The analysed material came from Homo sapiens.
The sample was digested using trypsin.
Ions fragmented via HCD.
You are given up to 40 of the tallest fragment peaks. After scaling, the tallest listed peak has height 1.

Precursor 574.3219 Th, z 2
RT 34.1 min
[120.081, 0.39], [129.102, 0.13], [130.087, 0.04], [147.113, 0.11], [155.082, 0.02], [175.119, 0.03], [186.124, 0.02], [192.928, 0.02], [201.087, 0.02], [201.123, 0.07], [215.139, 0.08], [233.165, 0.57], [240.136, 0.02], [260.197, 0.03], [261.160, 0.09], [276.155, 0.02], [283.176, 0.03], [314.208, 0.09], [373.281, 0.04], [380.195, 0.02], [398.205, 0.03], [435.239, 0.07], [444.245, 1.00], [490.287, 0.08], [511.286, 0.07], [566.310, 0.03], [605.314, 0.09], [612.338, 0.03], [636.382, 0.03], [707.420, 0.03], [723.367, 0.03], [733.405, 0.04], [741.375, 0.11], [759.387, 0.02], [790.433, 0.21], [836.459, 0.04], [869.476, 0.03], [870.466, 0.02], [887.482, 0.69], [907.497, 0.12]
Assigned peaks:
147.11: y1
276.16: y2
490.29: y4
605.31: y5
733.41: y6
790.43: y7
887.48: y8
444.25: y8++
261.16: b2
129.10: y1-H2O
130.09: y1-NH3
869.48: y8-H2O
435.24: y8-H2O++
233.17: a2
155.08: int. PG
186.12: int. GK
215.14: int. LT
283.18: int. PGK
398.21: int. PGKD
511.29: int. PGKDL
612.34: int. PGKDLT
120.08: immonium F
Peptide call: FLPGKDLTEK
Match confidence: very strong, 99%
PTMs: none | Chemical formula: C53H86N12O16 | Precursor mass error: +0.7 ppm | Backbone bonds with an ion: 7 of 9 | Protein's organism: Homo sapiens | Measured neutral mass: 1146.629 Da